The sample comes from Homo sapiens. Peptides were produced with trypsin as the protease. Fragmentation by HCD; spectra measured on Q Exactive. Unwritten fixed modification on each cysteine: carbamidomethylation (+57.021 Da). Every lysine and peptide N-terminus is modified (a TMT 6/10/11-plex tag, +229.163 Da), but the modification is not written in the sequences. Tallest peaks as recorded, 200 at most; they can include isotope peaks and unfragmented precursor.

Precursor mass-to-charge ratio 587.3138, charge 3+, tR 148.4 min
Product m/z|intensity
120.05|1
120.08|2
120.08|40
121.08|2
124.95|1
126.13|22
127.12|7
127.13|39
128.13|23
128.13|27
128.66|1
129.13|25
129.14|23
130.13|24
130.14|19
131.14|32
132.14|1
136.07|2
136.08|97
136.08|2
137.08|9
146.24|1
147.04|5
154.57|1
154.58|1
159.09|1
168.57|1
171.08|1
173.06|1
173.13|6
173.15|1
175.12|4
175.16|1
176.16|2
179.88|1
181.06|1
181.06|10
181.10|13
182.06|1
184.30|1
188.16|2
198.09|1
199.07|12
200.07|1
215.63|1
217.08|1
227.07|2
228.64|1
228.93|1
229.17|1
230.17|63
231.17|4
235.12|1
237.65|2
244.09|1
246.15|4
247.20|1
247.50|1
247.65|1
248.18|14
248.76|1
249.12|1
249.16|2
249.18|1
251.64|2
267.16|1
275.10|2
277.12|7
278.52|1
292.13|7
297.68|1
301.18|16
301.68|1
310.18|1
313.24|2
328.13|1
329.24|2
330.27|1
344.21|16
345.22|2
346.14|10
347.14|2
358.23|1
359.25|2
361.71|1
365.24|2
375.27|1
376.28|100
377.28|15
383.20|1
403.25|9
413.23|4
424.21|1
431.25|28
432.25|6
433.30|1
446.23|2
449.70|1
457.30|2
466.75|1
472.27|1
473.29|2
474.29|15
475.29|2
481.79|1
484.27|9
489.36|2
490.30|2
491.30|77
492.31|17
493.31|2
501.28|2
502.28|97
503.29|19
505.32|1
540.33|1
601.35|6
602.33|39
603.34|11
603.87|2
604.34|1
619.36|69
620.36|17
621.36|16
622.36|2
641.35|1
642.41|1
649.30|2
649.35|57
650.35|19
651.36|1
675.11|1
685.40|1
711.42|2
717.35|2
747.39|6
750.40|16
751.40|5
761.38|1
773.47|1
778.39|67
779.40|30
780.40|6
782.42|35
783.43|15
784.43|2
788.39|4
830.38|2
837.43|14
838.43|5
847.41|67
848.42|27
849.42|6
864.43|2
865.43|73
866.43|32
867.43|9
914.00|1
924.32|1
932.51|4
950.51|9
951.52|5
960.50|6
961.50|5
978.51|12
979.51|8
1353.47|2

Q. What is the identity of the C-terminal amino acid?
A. The residue is lysine (K).

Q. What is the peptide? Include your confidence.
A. NSAFESLYQDK [0.99]

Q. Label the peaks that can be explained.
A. 376.28 -> y1, 502.28 -> b3, 136.08 -> imm. Y, 491.30 -> y2, 865.43 -> b6, 619.36 -> y3, 778.39 -> b5, 847.41 -> b6-H2O, 230.17 -> intact tag, 649.35 -> b4, 120.08 -> imm. F, 127.13 -> reporter, 602.33 -> y3-NH3, 782.42 -> y4, 866.43 -> b6 isotope, 131.14 -> reporter, 779.40 -> b5 isotope, 431.25 -> b2, 848.42 -> b6-H2O isotope, 128.13 -> reporter, 129.13 -> reporter, 130.13 -> reporter, 128.13 -> reporter, 129.14 -> reporter, 126.13 -> reporter, 130.14 -> reporter, 503.29 -> b3 isotope, 650.35 -> b4 isotope, 492.31 -> y2 isotope, 620.36 -> y3 isotope, 750.40 -> a5, 301.18 -> y3-H2O^2+, 344.21 -> b1, 621.36 -> a4, 377.28 -> y1 isotope, 783.43 -> y4 isotope, 474.29 -> a3, 837.43 -> a6, 978.51 -> b7, 199.07 -> int ES-H2O, 603.34 -> y3-NH3 isotope, 137.08 -> imm. Y isotope, 403.25 -> a2, 950.51 -> a7, 484.27 -> b3-H2O, 867.43 -> b6 2nd isotope, 979.51 -> b7 isotope, 127.12 -> reporter, 277.12 -> int FE, 292.13 -> int YQ, 601.35 -> y3-H2O, 432.25 -> b2 isotope, 849.42 -> b6-H2O 2nd isotope, 960.50 -> b7-H2O, 780.40 -> b5 2nd isotope, 951.52 -> a7 isotope, 838.43 -> a6 isotope, 961.50 -> b7-H2O isotope, 751.40 -> a5 isotope, 413.23 -> b2-H2O, 246.15 -> y2^2+, 231.17 -> intact tag isotope, 121.08 -> imm. F isotope, 473.29 -> y2-H2O, 784.43 -> y4 2nd isotope, 622.36 -> a4 isotope, 345.22 -> b1 isotope, 493.31 -> y2 2nd isotope, 359.25 -> y1-NH3, 475.29 -> a3 isotope, 301.68 -> y3-H2O^2+ isotope, 651.36 -> b4 2nd isotope, 383.20 -> y4-NH3^2+, 604.34 -> y3-NH3 2nd isotope, 310.18 -> y3^2+, 249.12 -> int FE-CO, 217.08 -> int ES, 244.09 -> int QD, 132.14 -> reporter isotope, 200.07 -> int ES-H2O isotope

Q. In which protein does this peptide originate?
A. U5 small nuclear ribonucleoprotein 200 kDa helicase (SNRNP200, O75643), residues 1314 to 1324.

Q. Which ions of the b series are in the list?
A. b1, b2, b3, b4, b5, b6 and b7.

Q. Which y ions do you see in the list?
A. y1, y2, y3 and y4.